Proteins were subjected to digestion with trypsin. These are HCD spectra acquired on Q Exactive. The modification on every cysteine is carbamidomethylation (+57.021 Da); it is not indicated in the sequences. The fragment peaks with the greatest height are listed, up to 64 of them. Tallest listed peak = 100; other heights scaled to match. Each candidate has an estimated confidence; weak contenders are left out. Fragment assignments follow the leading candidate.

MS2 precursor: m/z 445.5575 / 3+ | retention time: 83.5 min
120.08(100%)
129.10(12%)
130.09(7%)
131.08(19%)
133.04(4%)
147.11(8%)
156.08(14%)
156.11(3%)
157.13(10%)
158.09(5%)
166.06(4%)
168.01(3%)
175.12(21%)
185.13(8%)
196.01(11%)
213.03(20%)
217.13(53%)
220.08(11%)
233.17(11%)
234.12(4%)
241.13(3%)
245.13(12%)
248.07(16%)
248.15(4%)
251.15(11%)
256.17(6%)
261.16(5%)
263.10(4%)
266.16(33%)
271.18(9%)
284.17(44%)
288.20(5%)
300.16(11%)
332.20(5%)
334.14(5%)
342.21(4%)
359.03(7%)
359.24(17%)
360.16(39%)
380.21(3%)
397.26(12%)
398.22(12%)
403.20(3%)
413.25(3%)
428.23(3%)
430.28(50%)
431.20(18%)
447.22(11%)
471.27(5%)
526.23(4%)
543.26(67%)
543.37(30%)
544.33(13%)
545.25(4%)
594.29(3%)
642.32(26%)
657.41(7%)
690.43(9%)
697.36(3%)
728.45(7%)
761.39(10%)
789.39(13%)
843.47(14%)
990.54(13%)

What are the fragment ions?
147.11	y1 +K
284.17	y2 +H
397.26	y3 +I
544.33	y4 +F
657.41	y5 +I
728.45	y6 +A
843.47	y7 +D
990.54	y8 +F
248.07	b2 +SC
129.10	y1-H2O
130.09	y1-NH3
266.16	y2-H2O
220.08	a2
300.16	internal-DAI
332.20	internal-AIF
334.14	internal-FDA
360.16	internal-PFD
398.22	internal-FIH
431.20	internal-PFDA
447.22	internal-FDAI
120.08	F immonium
133.04	C(cam) immonium

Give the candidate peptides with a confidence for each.
SCPFDAIFIHK
Estimated probability: 0.99
Alternatives: none

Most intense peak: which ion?
The ion F immonium accounts for m/z 120.08: the immonium ion of phenylalanine.

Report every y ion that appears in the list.
y1, y2, y3, y4, y5, y6, y7 and y8.

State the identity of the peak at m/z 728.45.
That peak, m/z 728.45, is y6: the last 6 residues (AIFIHK), charge 1+.